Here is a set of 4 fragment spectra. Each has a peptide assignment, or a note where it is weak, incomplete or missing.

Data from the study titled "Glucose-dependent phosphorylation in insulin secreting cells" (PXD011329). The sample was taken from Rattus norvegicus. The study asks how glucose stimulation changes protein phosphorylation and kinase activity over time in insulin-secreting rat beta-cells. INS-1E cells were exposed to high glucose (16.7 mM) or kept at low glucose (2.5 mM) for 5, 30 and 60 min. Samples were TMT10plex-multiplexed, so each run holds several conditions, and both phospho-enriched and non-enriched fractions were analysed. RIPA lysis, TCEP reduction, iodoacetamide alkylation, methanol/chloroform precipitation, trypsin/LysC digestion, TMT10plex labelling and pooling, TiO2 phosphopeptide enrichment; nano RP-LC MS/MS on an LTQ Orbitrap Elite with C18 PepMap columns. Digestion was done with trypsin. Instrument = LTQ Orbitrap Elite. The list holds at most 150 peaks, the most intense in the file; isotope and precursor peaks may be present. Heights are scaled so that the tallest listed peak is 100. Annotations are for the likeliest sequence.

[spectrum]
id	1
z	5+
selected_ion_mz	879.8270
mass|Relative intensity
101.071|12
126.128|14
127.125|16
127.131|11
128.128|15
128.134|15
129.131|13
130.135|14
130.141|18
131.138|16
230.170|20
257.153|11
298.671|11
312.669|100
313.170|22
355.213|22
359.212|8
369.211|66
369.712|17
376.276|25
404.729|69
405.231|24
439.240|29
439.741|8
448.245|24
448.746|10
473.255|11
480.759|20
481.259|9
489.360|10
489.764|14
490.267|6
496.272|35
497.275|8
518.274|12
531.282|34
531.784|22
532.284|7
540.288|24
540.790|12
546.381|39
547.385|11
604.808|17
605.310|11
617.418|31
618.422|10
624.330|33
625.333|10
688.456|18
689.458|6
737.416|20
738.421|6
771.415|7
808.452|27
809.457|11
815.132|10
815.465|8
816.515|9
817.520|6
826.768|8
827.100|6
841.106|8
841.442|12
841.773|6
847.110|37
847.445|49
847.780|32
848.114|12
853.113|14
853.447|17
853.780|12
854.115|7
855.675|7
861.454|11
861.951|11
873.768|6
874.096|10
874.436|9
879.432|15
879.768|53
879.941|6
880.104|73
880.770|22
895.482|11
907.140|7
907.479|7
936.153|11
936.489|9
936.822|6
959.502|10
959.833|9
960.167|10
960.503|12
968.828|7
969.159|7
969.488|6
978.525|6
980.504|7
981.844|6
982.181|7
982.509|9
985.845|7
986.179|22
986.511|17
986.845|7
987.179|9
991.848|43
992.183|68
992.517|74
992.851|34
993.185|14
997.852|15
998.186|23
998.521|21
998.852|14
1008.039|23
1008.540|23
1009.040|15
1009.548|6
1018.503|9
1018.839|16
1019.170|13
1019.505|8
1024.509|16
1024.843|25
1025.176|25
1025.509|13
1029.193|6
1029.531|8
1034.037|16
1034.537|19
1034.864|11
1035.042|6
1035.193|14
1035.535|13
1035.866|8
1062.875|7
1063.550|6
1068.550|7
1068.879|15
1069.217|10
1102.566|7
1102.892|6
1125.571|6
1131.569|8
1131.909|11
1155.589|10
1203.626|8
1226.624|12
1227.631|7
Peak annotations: 376.276 is y1; 489.360 is y2; 546.381 is y3; 617.418 is y4; 688.456 is y5; 816.515 is y7; 861.454 is y14^2+; 1008.039 is y17^2+; 359.212 is b1; 496.272 is b2; 624.330 is b3; 312.669 is b3^2+; 737.416 is b4; 369.211 is b4^2+; 808.452 is b5; 404.729 is b5^2+; 895.482 is b6; 448.245 is b6^2+; 1226.624 is b9; 1063.550 is y18-NH3^2+; 1203.626 is y21-H2O^2+; 439.240 is b6-H2O^2+; 978.525 is b7-H2O; 489.764 is b7-H2O^2+; 540.288 is b8-H2O^2+; 604.808 is b9-H2O^2+; 101.071 is imm. Q; 230.170 is tag ion; 126.128 is tag reporter; 127.125 is tag reporter; 127.131 is tag reporter; 128.128 is tag reporter; 128.134 is tag reporter; 129.131 is tag reporter; 130.135 is tag reporter; 130.141 is tag reporter; 131.138 is tag reporter; 313.170 is b3^2+ isotope; 369.712 is b4^2+ isotope; 405.231 is b5^2+ isotope; 439.741 is b6-H2O^2+ isotope; 448.746 is b6^2+ isotope; 490.267 is b7-H2O^2+ isotope; 497.275 is b2 isotope; 540.790 is b8-H2O^2+ isotope; 547.385 is y3 isotope; 605.310 is b9-H2O^2+ isotope; 618.422 is y4 isotope; 625.333 is b3 isotope; 689.458 is y5 isotope; 738.421 is b4 isotope; 809.457 is b5 isotope; 817.520 is y7 isotope; 861.951 is y14^2+ isotope; 1008.540 is y17^2+ isotope; 1009.040 is y17^2+ 2nd isotope; 1009.548 is y17^2+ 3rd isotope; 1227.631 is b9 isotope
Leading candidate: (tmt)-EHQLASTTEPASS(ph)S(ph)RPPSQPPVPRPEHC(cam)EGAAAGLK(tmt)
Match probability: 0.15
Other possibilities: (tmt)-EHQLASTTEPAS(ph)S(ph)SRPPSQPPVPRPEHC(cam)EGAAAGLK(tmt) 0.15; (tmt)-EHQLASTTEPAS(ph)SS(ph)RPPSQPPVPRPEHC(cam)EGAAAGLK(tmt) 0.15; (tmt)-EHQLASTTEPASSS(ph)RPPS(ph)QPPVPRPEHC(cam)EGAAAGLK(tmt) 0.15; another sequence or form 0.40
Too few site-determining ions to place the modification firmly.

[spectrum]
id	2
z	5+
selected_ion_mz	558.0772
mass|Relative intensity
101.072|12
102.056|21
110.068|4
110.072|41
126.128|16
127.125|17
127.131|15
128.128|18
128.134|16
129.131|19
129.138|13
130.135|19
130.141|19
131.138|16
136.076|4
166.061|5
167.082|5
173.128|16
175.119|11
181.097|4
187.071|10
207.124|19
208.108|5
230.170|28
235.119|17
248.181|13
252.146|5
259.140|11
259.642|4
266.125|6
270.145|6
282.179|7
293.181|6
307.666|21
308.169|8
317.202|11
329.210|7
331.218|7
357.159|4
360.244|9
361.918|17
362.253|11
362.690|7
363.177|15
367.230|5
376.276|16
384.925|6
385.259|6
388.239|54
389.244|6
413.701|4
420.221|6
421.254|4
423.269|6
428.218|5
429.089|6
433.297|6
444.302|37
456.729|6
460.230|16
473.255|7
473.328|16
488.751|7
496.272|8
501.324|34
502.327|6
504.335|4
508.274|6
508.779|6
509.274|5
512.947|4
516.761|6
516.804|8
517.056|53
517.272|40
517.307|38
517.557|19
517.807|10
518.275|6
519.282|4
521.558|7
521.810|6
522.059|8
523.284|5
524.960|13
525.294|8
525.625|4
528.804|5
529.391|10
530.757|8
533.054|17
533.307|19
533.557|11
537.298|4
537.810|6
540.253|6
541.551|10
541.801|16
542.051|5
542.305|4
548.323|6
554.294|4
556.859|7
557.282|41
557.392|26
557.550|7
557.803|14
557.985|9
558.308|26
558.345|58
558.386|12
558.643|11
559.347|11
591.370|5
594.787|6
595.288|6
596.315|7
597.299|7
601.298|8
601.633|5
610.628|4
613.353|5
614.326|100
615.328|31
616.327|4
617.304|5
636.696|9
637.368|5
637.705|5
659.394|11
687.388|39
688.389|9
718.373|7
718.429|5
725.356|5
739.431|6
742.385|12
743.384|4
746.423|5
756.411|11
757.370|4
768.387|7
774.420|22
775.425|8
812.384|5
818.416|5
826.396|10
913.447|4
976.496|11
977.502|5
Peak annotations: 175.119 is y1; 420.221 is y4; 517.272 is y5; 259.140 is y5^2+; 614.326 is y6; 307.666 is y6^2+; 742.385 is y7; 976.496 is y9; 488.751 is y9^2+; 818.416 is y16^2+; 317.202 is b1; 388.239 is b2; 501.324 is b3; 687.388 is b5; 774.420 is b6; 757.370 is b20^3+; 596.315 is y6-H2O; 597.299 is y6-NH3; 725.356 is y7-NH3; 362.690 is y7-H2O^2+; 756.411 is b6-H2O; 360.244 is a2; 473.328 is a3; 659.394 is a5; 746.423 is a6; 187.071 is internal GE; 207.124 is internal PH-CO; 235.119 is internal PH; 266.125 is internal HQ; 308.169 is internal HGL; 363.177 is internal PHQ; 460.230 is internal PHQP; 557.282 is internal PHQPP; 101.072 is imm. Q; 102.056 is imm. E; 110.072 is imm. H; 230.170 is tag ion; 126.128 is tag reporter; 127.125 is tag reporter; 127.131 is tag reporter; 128.128 is tag reporter; 128.134 is tag reporter; 129.131 is tag reporter; 129.138 is tag reporter; 130.135 is tag reporter; 130.141 is tag reporter; 131.138 is tag reporter; 259.642 is y5^2+ isotope; 389.244 is b2 isotope; 502.327 is b3 isotope; 615.328 is y6 isotope; 616.327 is y6 2nd isotope; 688.389 is b5 isotope; 743.384 is y7 isotope; 775.425 is b6 isotope; 977.502 is y9 isotope
Leading candidate: (tmt)-SALGESIS(ph)PTGGHHGLPHQPPASSR
Match probability: 0.95
Mods: a TMT 6/10/11-plex tag on the N-terminus and phosphorylation on S8
Matched intensity: 51%
Residues whose order the peaks leave open: G4-E5, I7-P9, T10-L16, P17-H18, A22-S24

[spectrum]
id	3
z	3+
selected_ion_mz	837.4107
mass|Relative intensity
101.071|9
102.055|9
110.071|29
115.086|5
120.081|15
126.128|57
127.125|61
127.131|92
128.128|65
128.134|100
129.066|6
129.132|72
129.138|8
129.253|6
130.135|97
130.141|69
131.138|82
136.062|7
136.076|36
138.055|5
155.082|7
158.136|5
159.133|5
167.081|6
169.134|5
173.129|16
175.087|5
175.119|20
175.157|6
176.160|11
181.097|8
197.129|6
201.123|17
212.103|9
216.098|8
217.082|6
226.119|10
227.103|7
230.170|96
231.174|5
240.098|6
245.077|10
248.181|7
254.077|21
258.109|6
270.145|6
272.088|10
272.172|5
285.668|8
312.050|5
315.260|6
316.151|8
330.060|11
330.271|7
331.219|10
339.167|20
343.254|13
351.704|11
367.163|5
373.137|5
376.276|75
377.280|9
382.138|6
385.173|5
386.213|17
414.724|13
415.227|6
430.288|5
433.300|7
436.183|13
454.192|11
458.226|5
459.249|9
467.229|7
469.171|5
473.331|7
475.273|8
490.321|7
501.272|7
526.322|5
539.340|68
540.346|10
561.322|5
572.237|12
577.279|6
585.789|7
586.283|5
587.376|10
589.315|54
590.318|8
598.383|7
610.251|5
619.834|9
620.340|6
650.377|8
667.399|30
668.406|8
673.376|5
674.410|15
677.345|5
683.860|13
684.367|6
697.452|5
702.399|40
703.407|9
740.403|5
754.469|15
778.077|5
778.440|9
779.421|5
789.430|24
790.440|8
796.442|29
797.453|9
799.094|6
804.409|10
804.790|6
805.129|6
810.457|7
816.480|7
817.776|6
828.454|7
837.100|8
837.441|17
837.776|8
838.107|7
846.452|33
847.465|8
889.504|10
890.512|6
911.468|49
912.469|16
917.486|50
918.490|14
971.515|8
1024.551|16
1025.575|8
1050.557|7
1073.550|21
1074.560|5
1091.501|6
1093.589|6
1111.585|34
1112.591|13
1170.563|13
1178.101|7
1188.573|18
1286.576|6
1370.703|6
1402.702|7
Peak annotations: 376.276 is y1; 539.340 is y2; 667.399 is y3; 796.442 is y4; 911.468 is y5; 1024.551 is y6; 1111.585 is y7; 331.219 is b1; 475.273 is b3; 589.315 is b4; 702.399 is b5; 789.430 is b6; 846.452 is b7; 917.486 is b8; 650.377 is y3-NH3; 779.421 is y4-NH3; 1073.550 is b10-H3PO4; 1188.573 is b11-H3PO4; 561.322 is a4; 129.066 is internal GA; 173.129 is internal IS-CO; 201.123 is internal IS; 216.098 is internal SGA; 217.082 is internal DE-CO; 240.098 is internal EQ-H2O; 245.077 is internal DE; 258.109 is internal EQ; 316.151 is internal DIS; 373.137 is internal DEQ; 101.071 is imm. Q; 102.055 is imm. E; 136.076 is imm. Y; 230.170 is tag ion; 126.128 is tag reporter; 127.125 is tag reporter; 127.131 is tag reporter; 128.128 is tag reporter; 128.134 is tag reporter; 129.132 is tag reporter; 129.138 is tag reporter; 130.135 is tag reporter; 130.141 is tag reporter; 131.138 is tag reporter; 231.174 is tag ion isotope; 377.280 is y1 isotope; 540.346 is y2 isotope; 590.318 is b4 isotope; 668.406 is y3 isotope; 703.407 is b5 isotope; 790.440 is b6 isotope; 912.469 is y5 isotope; 918.490 is b8 isotope; 1074.560 is b10-H3PO4 isotope; 1112.591 is y7 isotope
Leading candidate: (tmt)-TGSNISGASS(ph)DISLDEQYK(tmt)
Match probability: 0.60
Other possibilities: (tmt)-TGSNISGAS(ph)SDISLDEQYK(tmt) 0.35
Too few site-determining ions to place the modification firmly.

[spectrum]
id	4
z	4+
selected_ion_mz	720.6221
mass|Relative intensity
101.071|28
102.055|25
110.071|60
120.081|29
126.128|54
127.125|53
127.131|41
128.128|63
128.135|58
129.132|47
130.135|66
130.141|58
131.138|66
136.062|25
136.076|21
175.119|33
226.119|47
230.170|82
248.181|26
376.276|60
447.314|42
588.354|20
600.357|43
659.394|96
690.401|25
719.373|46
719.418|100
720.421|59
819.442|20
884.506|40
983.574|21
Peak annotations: 376.276 is y1; 447.314 is y2; 690.401 is y4; 819.442 is y5; 588.354 is b4; 659.394 is b5; 884.506 is b7; 983.574 is b8; 226.119 is internal PQ; 101.071 is imm. Q; 102.055 is imm. E; 230.170 is tag ion; 126.128 is tag reporter; 127.125 is tag reporter; 127.131 is tag reporter; 128.128 is tag reporter; 128.135 is tag reporter; 129.132 is tag reporter; 130.135 is tag reporter; 130.141 is tag reporter; 131.138 is tag reporter
Leading candidate: (tmt)-LGSTAPQVLNTSS(ph)PAQQAENEAK(tmt)
Match probability: 0.65
Other possibilities: (tmt)-LGSTAPQVLNTS(ph)SPAQQAENEAK(tmt) 0.15; (tmt)-LGSTAPQVLNT(ph)SSPAQQAENEAK(tmt) 0.05
Too few site-determining ions to place the modification firmly.